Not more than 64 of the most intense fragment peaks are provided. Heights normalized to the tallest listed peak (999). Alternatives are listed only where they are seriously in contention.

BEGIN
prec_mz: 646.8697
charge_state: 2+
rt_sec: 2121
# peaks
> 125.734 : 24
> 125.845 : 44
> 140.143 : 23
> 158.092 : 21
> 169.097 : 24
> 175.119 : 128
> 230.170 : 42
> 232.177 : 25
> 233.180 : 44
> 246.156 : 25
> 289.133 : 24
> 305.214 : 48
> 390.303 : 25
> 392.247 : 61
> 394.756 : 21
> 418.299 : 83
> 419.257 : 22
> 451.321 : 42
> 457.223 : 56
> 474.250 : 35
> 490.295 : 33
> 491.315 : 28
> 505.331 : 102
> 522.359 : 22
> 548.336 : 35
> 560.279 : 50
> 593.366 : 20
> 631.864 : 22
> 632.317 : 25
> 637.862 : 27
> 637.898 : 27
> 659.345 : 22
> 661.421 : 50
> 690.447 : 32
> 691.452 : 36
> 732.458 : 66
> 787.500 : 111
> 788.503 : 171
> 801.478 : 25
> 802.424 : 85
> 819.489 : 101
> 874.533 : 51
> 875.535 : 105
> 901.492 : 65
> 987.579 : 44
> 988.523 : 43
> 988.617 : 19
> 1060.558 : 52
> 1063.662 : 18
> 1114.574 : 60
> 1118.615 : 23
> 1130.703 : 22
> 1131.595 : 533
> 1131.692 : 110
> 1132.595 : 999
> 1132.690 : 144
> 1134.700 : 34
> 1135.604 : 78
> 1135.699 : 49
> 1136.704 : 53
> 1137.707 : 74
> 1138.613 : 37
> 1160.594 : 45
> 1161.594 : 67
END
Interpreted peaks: 175.119 y1+ +R; 474.250 y4+ +PAM; 632.317 y6+ +AS; 802.424 y8+ +GL; 901.492 y9+ +V; 392.247 b1+ +(+304.21)-S; 491.315 b2+ +V; 548.336 b3+ +G; 661.421 b4+ +L; 732.458 b5+ +A; 819.489 b6+ +S; 987.579 b8+ +PA; 1118.615 b9+ +M; 158.092 y1-NH3+; 289.133 y2-NH3+; 457.223 y4-NH3+; 801.478 b6-H2O+; 637.862 precursor-H2O++; 305.214 cleaved tag
Likeliest peptide: (+304.21)-SVGLASPAMR (99%)
Mods: a TMTpro tag on the N-terminus; Elemental formula: C49[13C]7H98N14[15N]2O16S; Calculated mass: 1291.7243 Da; Bond coverage: 8 of 9; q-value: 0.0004; Species: Mus musculus; Residues the ladder does not order: P7-A8

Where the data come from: Biological source: Mus musculus. Sample details: extract: streptavidin-enriched biotinylated proteins; fraction: fraction 9. The protease here was trypsin. Fragmentation was done with HCD.